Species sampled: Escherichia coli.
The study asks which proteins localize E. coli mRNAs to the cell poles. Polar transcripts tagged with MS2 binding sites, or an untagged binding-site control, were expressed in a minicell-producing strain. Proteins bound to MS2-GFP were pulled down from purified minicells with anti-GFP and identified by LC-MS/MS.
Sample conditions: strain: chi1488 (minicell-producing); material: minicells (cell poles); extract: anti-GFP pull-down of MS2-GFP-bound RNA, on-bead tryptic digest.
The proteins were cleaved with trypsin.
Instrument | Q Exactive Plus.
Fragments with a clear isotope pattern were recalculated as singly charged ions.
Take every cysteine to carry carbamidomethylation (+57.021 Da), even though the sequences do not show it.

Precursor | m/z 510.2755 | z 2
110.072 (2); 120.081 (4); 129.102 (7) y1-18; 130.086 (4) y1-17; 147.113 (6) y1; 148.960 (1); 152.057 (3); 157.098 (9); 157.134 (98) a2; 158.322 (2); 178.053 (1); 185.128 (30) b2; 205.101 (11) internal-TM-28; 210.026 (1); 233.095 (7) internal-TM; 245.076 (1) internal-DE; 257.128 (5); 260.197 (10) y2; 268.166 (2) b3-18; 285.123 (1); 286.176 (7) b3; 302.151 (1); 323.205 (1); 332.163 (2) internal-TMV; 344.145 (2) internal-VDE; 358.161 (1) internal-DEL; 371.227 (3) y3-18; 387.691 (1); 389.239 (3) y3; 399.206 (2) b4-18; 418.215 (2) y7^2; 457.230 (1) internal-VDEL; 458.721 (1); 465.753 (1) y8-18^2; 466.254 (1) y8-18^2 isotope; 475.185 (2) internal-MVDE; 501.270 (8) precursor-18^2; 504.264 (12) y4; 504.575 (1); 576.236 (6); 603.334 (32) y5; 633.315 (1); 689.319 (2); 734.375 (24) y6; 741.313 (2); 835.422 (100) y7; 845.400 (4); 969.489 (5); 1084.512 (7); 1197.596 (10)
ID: AITMVDELK [very high]
PTMs: none; Molecular formula: C44H78N10O15S; Mass error: -0.4 ppm; Cleavages seen: 7 of 8; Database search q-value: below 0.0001